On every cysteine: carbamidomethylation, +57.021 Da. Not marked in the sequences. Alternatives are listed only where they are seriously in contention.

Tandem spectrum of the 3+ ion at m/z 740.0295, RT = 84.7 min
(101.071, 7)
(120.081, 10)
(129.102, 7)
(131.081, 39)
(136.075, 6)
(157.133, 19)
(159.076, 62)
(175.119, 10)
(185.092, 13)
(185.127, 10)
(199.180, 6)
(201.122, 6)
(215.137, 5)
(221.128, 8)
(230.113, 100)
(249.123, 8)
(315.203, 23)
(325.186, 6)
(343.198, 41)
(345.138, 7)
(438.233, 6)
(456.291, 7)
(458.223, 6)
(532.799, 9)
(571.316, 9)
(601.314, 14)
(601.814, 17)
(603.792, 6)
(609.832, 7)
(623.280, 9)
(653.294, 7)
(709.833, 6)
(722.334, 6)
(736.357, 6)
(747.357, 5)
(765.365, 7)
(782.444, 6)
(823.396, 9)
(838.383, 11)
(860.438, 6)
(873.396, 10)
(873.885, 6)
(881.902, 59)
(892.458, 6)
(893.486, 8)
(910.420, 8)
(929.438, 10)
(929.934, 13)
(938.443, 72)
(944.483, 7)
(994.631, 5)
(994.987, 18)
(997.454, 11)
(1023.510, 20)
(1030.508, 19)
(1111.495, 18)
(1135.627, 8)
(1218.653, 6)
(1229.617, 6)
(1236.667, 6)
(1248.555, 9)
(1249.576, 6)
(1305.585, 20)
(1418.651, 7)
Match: SAAILSEQLGHNSSSLFRDEG (99%)
Calculated monoisotopic mass: 2217.0662 Da
Error: +0.2 ppm
Share of listed intensity explained: 73%
Labelled peaks:
(101.071, 7) Q immonium
(120.081, 10) F immonium
(129.102, 7) ?
(131.081, 39) a2+
(136.075, 6) ?
(157.133, 19) int. AI-CO
(159.076, 62) b2+
(175.119, 10) ?
(185.092, 13) ?
(185.127, 10) int. AI
(199.180, 6) ?
(201.122, 6) int. LS
(215.137, 5) ?
(221.128, 8) ?
(230.113, 100) b3+
(249.123, 8) ?
(315.203, 23) a4+
(325.186, 6) b4-H2O+
(343.198, 41) b4+
(345.138, 7) int. SEQ
(438.233, 6) ?
(456.291, 7) ?
(458.223, 6) int. LSEQ
(532.799, 9) ?
(571.316, 9) ?
(601.314, 14) ?
(601.814, 17) ?
(603.792, 6) ?
(609.832, 7) ?
(623.280, 9) y5+
(653.294, 7) y12++
(709.833, 6) y13++
(722.334, 6) ?
(736.357, 6) y6+
(747.357, 5) ?
(765.365, 7) y14-NH3++
(782.444, 6) ?
(823.396, 9) y7+
(838.383, 11) y15++
(860.438, 6) ?
(873.396, 10) y16-NH3++
(873.885, 6) ?
(881.902, 59) y16++
(892.458, 6) ?
(893.486, 8) ?
(910.420, 8) y8+
(929.438, 10) y17-H2O++
(929.934, 13) y17-NH3++
(938.443, 72) y17++
(944.483, 7) ?
(994.631, 5) ?
(994.987, 18) y18++
(997.454, 11) y9+
(1023.510, 20) ?
(1030.508, 19) y19++
(1111.495, 18) y10+
(1135.627, 8) ?
(1218.653, 6) ?
(1229.617, 6) ?
(1236.667, 6) ?
(1248.555, 9) y11+
(1249.576, 6) ?
(1305.585, 20) y12+
(1418.651, 7) y13+

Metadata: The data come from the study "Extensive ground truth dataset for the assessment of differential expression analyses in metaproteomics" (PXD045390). Protein digestion was performed with trypsin. These are HCD spectra acquired on Orbitrap Exploris 480.